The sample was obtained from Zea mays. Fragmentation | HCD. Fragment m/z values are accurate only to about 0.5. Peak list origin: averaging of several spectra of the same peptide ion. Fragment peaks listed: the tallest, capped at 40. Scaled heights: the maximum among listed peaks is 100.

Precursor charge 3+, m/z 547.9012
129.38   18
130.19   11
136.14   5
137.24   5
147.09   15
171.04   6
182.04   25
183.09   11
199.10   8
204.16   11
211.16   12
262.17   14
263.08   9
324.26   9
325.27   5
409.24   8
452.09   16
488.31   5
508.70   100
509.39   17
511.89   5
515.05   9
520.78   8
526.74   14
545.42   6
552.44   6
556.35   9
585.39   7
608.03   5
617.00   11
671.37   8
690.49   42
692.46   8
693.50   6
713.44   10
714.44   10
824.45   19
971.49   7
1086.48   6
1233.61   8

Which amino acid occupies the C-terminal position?
The residue is lysine (K).

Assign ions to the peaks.
147.09  y1
262.17  y2
409.24  y3
556.35  y4
671.37  y5
552.44  y8++
617.00  y9++
690.49  y10++
824.45  b6
971.49  b7
1086.48  b8
1233.61  b9
608.03  y9-H2O++

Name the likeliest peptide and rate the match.
1) DM[Oxidation]FEREFDFFDK (near certain, 99%)

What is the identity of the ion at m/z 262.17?
m/z 262.17 is due to y2, that is, the last 2 residues (DK), charge 1+.

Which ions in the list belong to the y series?
y1, y2, y3, y4, y5, y8, y9 and y10.

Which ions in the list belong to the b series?
b6, b7, b8 and b9.